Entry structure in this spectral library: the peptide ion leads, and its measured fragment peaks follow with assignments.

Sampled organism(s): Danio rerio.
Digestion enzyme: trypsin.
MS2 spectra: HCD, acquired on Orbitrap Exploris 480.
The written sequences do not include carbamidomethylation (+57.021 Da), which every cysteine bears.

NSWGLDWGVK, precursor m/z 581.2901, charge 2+
mz 774.42 abund 100 "y7"
mz 159.09 abund 61 "imm(W)"
mz 960.50 abund 37 "y8"
mz 489.28 abund 35 "y4"
mz 174.09 abund 30 "a2"
mz 202.08 abund 19 "b2"
mz 303.20 abund 17 "y3"
mz 604.32 abund 17 "y5"
mz 157.06 abund 14
mz 120.08 abund 14
mz 147.11 abund 13 "y1"
mz 717.39 abund 11 "y6"
mz 130.07 abund 11
mz 136.08 abund 11
mz 286.14 abund 10 "internal GLD"
mz 357.07 abund 10
mz 246.13 abund 8 "internal SW-CO"
mz 388.16 abund 8 "b3"
mz 549.77 abund 8
mz 129.10 abund 7 "y1-H2O"
mz 201.12 abund 7 "internal LD-CO"
mz 274.12 abund 7 "internal SW"
mz 180.10 abund 7
mz 129.07 abund 6
mz 472.23 abund 6
mz 1057.53 abund 6
mz 388.22 abund 6
mz 149.05 abund 6
mz 361.15 abund 6
mz 244.11 abund 6 "internal WG"
mz 221.09 abund 6
mz 115.05 abund 5
mz 458.24 abund 5
mz 211.09 abund 5
mz 477.00 abund 5
mz 389.23 abund 5
mz 156.08 abund 5
mz 943.48 abund 5 "y8-NH3"
mz 359.07 abund 5
mz 130.09 abund 5 "y1-NH3"
mz 529.24 abund 5
mz 370.15 abund 4 "b3-H2O"
mz 900.47 abund 4
mz 241.10 abund 4
mz 173.13 abund 4
mz 261.13 abund 4
mz 1039.50 abund 4
mz 499.40 abund 4
mz 132.08 abund 4
mz 133.06 abund 4
mz 193.10 abund 4
mz 628.32 abund 4
mz 786.40 abund 4
mz 170.06 abund 4
mz 184.07 abund 4 "b2-H2O"
mz 416.15 abund 4
mz 159.11 abund 4
mz 343.14 abund 4
mz 359.13 abund 3 "internal DWG"
mz 215.14 abund 3
mz 787.38 abund 3
mz 188.07 abund 3
mz 229.12 abund 3 "internal LD"
mz 246.18 abund 3 "y2"
mz 299.06 abund 3
mz 610.30 abund 3
mz 187.09 abund 3
mz 524.95 abund 3
mz 227.08 abund 3
mz 185.06 abund 3 "b2-NH3"
mz 127.88 abund 3
mz 256.11 abund 3 "internal SW-H2O"
mz 139.05 abund 3
mz 187.11 abund 3
Reliability: near certain

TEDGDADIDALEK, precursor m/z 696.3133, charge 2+
mz 203.10 abund 100 "a2"
mz 1161.53 abund 50 "y11"
mz 231.10 abund 49 "b2"
mz 874.45 abund 24 "y8"
mz 1046.50 abund 22 "y10"
mz 575.30 abund 19 "y5"
mz 803.41 abund 18 "y7"
mz 140.07 abund 17
mz 688.39 abund 17 "y6"
mz 460.28 abund 16 "y4"
mz 185.09 abund 14
mz 463.18 abund 14
mz 217.08 abund 13 "internal ED-CO"
mz 201.12 abund 10 "internal DI-CO"
mz 168.07 abund 10
mz 276.16 abund 10 "y2"
mz 389.24 abund 9 "y3"
mz 136.08 abund 9
mz 481.20 abund 9
mz 346.13 abund 8 "b3"
mz 288.08 abund 8 "internal DGD"
mz 129.10 abund 8 "y1-H2O"
mz 989.48 abund 8 "y9"
mz 201.09 abund 7
mz 773.30 abund 7
mz 159.08 abund 7 "internal DA-CO"
mz 245.08 abund 7 "internal ED"
mz 147.11 abund 6 "y1"
mz 258.15 abund 6 "y2-H2O"
mz 474.15 abund 6
mz 500.16 abund 5 "b5-H2O"
mz 287.10 abund 5
mz 562.25 abund 5
mz 587.23 abund 5
mz 399.11 abund 5
mz 328.11 abund 5 "b3-H2O"
mz 173.13 abund 5
mz 120.08 abund 5
mz 415.18 abund 5 "internal DADI"
mz 213.09 abund 4 "b2-H2O"
mz 227.07 abund 4 "internal ED-H2O"
mz 300.16 abund 4 "internal ADI"
mz 187.07 abund 4 "internal DA"
mz 1144.51 abund 4 "y11-NH3"
mz 1143.50 abund 4
mz 486.22 abund 4
mz 380.14 abund 4
mz 669.37 abund 4
mz 130.09 abund 4 "y1-NH3"
mz 110.07 abund 4
mz 679.32 abund 4
mz 272.13 abund 3
mz 186.08 abund 3
mz 702.26 abund 3
mz 129.06 abund 3
mz 344.15 abund 3 "internal DID"
mz 402.17 abund 3
mz 230.08 abund 3
mz 359.12 abund 3 "internal DGDA"
mz 469.18 abund 3
mz 601.25 abund 3
mz 173.06 abund 3 "internal DG"
mz 338.18 abund 3
mz 550.26 abund 3
mz 189.09 abund 3
mz 215.14 abund 3 "internal LE-CO"
mz 1273.58 abund 3
mz 265.12 abund 3
mz 886.38 abund 3
mz 141.07 abund 3
mz 247.11 abund 3
mz 678.33 abund 3
mz 229.12 abund 3 "internal DI"
mz 203.08 abund 2
mz 199.07 abund 2
mz 243.13 abund 2 "internal LE"
mz 430.21 abund 2
mz 658.27 abund 2
mz 284.09 abund 2
mz 534.24 abund 2
mz 544.23 abund 2
mz 325.19 abund 2
mz 346.18 abund 2
mz 284.12 abund 2
mz 155.08 abund 2
mz 484.31 abund 2
mz 170.05 abund 2
mz 216.10 abund 2
mz 657.30 abund 2
mz 119.08 abund 2
mz 171.08 abund 2
mz 518.17 abund 2 "b5"
mz 240.14 abund 2
mz 324.46 abund 2
mz 244.17 abund 2
mz 281.11 abund 2
mz 143.12 abund 2
mz 226.12 abund 2
mz 517.26 abund 2
mz 175.12 abund 2
Reliability: near certain

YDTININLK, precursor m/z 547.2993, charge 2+
mz 136.08 abund 100 "imm(Y)"
mz 114.13 abund 31
mz 601.37 abund 28 "y5"
mz 187.11 abund 27
mz 120.08 abund 27
mz 815.50 abund 23 "y7"
mz 251.10 abund 20 "a2"
mz 930.53 abund 19 "y8"
mz 233.09 abund 19
mz 129.10 abund 18 "y1-H2O"
mz 279.10 abund 17 "b2"
mz 215.14 abund 16
mz 187.14 abund 15
mz 147.11 abund 15 "y1"
mz 228.13 abund 13
mz 714.46 abund 13 "y6"
mz 487.32 abund 13 "y4"
mz 201.12 abund 12
mz 132.10 abund 12
mz 143.12 abund 12
mz 374.24 abund 11 "y3"
mz 261.16 abund 11
mz 147.08 abund 9
mz 173.13 abund 9
mz 641.36 abund 9
mz 110.07 abund 8
mz 529.21 abund 8
mz 342.18 abund 8 "internal NIN"
mz 229.12 abund 8
mz 833.08 abund 7
mz 217.08 abund 7
mz 199.18 abund 7
mz 912.50 abund 7
mz 175.12 abund 7
mz 218.15 abund 7
mz 200.14 abund 7
mz 415.16 abund 7
mz 260.20 abund 7 "y2"
mz 380.05 abund 7
mz 175.09 abund 6
mz 185.45 abund 6
mz 229.16 abund 6
mz 660.40 abund 6
mz 455.26 abund 6
mz 362.14 abund 6 "b3-H2O"
mz 304.11 abund 6
mz 213.16 abund 6
mz 318.61 abund 6
mz 398.21 abund 6
mz 120.07 abund 5
mz 166.09 abund 5
mz 169.18 abund 5
mz 133.04 abund 5
mz 334.14 abund 5
mz 133.06 abund 5
mz 230.08 abund 5
mz 312.16 abund 5
mz 131.76 abund 5
mz 175.95 abund 5
Reliability: near certain

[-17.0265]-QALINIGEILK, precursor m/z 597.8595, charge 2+
mz 786.47 abund 100 "y7"
mz 120.08 abund 70
mz 559.35 abund 61 "y5"
mz 378.14 abund 53
mz 392.15 abund 45
mz 672.43 abund 37 "y6"
mz 381.25 abund 32 "a4"
mz 636.37 abund 25 "b6"
mz 358.07 abund 24
mz 166.09 abund 23
mz 260.20 abund 21 "y2"
mz 296.16 abund 20 "b3"
mz 228.13 abund 19 "internal IN"
mz 409.25 abund 19 "b4"
mz 899.55 abund 18 "y8"
mz 379.15 abund 18
mz 414.20 abund 17 "internal NIGE"
mz 425.15 abund 16
mz 395.14 abund 15
mz 972.69 abund 14
mz 300.16 abund 14 "internal IGE"
mz 386.13 abund 12
mz 246.71 abund 12
Reliability: near certain